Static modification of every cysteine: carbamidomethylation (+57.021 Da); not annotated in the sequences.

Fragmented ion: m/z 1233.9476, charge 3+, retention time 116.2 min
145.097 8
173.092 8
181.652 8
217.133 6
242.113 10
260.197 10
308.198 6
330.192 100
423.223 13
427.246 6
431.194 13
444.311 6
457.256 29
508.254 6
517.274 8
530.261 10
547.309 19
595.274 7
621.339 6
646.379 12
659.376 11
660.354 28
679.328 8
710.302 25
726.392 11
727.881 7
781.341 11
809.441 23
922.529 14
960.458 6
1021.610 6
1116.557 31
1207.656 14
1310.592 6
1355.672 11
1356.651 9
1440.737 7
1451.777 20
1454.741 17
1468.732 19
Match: TASASTTDLLAEHGLPPIDGDDAPFGEVIYVSAELK (90%)
Mods: none | Precursor error: +0.2 ppm | Share of listed intensity explained: 44% | Backbone bonds with an ion: 9 of 35 | Protein: Putative S-adenosyl-L-methionine-dependent methyltransferase Rv0731c (Rv0731c, P9WFI5) | Residues: 276-311 | Protein's organism: Mycobacterium tuberculosis | Observed mass: 3698.821 Da
What each peak is: y2 at 260.197; y5 at 547.309; y6 at 646.379; y7 at 809.441; y8 at 922.529; y11 at 1207.656; y13 at 1451.777; y13 2+ at 726.392; y21 2+ at 1116.557; b2 at 173.092; b15 at 1468.732; b3-H2O at 242.113; a2 at 145.097; a15 at 1440.737; internal LPP at 308.198; internal PPID at 423.223; internal DAPF at 431.194; internal PFGEV at 530.261; internal PPIDGD at 595.274

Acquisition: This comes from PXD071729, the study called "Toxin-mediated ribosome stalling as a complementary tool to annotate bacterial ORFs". Organism(s): Mycobacterium tuberculosis H37Rv. enzyme=trypsin. The peptides were measured on Orbitrap Eclipse.